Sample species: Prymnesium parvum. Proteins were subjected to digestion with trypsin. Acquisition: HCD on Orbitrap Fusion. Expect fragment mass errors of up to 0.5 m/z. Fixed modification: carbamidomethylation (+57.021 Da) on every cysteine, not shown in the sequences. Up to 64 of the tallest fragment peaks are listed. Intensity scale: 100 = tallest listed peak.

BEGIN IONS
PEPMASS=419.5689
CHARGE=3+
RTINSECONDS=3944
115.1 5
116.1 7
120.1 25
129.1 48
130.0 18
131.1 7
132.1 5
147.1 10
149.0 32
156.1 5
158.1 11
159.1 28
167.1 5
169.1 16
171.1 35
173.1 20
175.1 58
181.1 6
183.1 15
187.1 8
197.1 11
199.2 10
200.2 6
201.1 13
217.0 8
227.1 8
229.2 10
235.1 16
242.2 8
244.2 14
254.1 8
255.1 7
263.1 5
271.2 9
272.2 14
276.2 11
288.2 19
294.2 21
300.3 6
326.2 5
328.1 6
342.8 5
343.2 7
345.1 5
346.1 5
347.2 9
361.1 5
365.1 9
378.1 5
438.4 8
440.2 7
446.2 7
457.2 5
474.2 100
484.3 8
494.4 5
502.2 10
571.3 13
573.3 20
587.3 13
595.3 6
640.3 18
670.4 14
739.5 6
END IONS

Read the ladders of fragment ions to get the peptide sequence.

The neutral mass calculated from the precursor m/z 419.5689 and charge 3+ is 1255.685 Da.

y ions in order from the C-terminus, measured from water plus a proton (19.018):
y1 175.1: +156.1 = R
y2 288.2: +113.1 = L/I
y3 474.2: +186.0 = W
y4 573.3: +99.1 = V
y5 670.4: +97.1 = P
Going from the last y ion to the whole peptide (MH+): 586.3 = a gap that this step does not resolve

b ladder, read from the N-terminal end, beginning with a proton (1.007):
b2 242.2: +241.2 = a gap (could be K/Q + L/I, in either order)
b3 343.2: +101.0 = T
b5 587.3: +244.1 = a gap (could be D + E, or F + P, or L/I + M, or M(+15.99) + P, in either order)

These singly charged ions give only part of the sequence: [gap 241.2]T[gap 244.1]PVWLR. Each L may be isoleucine.

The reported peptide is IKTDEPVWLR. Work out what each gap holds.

241.2: IK, 241.179 by calculation
244.1: DE, 244.070 by calculation
Whole peptide: calculated 1255.692 Da, measured 1255.685.

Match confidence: almost certain
Assignments: 159.1 [immonium W], 175.1 [y1], 242.2 [b2], 271.2 [y2-NH3], 288.2 [y2], 294.2 [b5 2+], 326.2 [b3-NH3], 342.8 [b6 2+], 343.2 [b3], 474.2 [y3], 573.3 [y4], 587.3 [b5], 670.4 [y5]